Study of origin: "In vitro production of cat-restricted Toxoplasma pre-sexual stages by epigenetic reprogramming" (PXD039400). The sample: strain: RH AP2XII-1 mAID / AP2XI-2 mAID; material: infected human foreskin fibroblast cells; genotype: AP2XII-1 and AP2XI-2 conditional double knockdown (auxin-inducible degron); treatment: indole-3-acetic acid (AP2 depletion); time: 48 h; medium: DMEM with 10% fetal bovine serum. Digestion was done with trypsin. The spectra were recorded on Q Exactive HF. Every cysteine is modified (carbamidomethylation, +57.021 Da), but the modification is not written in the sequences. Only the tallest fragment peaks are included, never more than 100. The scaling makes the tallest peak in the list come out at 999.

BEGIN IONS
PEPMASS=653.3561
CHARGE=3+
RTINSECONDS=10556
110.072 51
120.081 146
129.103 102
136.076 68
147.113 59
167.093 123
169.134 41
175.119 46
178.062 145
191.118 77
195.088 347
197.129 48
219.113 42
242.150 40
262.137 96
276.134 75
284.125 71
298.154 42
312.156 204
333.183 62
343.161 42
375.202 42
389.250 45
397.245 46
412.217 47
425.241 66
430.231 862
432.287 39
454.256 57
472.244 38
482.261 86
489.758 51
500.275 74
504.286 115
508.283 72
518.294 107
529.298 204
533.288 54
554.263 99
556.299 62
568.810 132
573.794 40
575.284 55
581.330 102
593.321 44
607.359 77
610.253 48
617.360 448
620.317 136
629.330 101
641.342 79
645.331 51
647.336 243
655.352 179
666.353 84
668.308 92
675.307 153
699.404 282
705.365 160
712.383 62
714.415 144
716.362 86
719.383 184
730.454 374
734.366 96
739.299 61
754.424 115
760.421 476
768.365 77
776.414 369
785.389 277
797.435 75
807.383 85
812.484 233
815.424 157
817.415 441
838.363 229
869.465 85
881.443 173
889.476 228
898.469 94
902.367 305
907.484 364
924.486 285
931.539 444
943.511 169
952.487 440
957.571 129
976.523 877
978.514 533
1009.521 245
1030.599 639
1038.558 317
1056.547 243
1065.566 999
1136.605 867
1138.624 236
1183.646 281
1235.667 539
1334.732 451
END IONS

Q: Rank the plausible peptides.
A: GHPVDLGVFSHIAVVPADK 99%

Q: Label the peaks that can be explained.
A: 110.072 (immonium H); 120.081 (immonium F); 129.103 (y1-18); 147.113 (y1); 167.093 (y3^2); 195.088 (b2); 262.137 (y2); 333.183 (y3); 412.217 (y4-18); 430.231 (y4); 529.298 (y5); 573.794 (b11^2); 699.404 (y7); 812.484 (y8); 931.539 (y9-18); 1009.521 (b10); 1183.646 (y11)